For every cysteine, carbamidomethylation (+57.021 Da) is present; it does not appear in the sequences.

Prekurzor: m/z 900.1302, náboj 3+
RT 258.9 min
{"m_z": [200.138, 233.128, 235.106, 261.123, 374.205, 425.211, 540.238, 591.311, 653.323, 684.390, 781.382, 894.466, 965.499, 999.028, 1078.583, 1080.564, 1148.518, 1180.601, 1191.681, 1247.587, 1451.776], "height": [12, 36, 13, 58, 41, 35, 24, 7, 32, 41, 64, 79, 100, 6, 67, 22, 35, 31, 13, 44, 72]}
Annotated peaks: 965.499 is y8, 894.466 is y7, 1451.776 is y12, 1078.583 is y9, 781.382 is y6, 261.123 is int(PY), 1247.587 is b11, 374.205 is int(PYL), 233.128 is int(PY-CO), 1148.518 is b10, 425.211 is y3, 653.323 is y5, 540.238 is y4, 1191.681 is y10, 235.106 is a2, 591.311 is b5
Leading candidate: DFSKLPDVMDVPYLLAIQLDSYR
Probability correct: 0.99
Calculated monoisotopic mass: 2697.3724 Da | Mass error: -1.3 ppm | Bonds covered: 11 of 22 | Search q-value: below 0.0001 | Protein: DNA-directed RNA polymerase subunit beta (rpoB, Q88QP2) | Position in protein: 14-36 | Order not shown by the fragments: D1-L5, P6-D10, P12-Y13, S21-R23

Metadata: Organism: Pseudomonas putida KT2440. Experimental condition: strain: PaW85 (KT2440 isogenic); material: whole cells; genotype: wild type; medium: M9 glucose + casamino acids; time: mid-log phase. The peptides come from proteins digested with trypsin. Measurements were performed with LTQ Orbitrap XL as the instrument.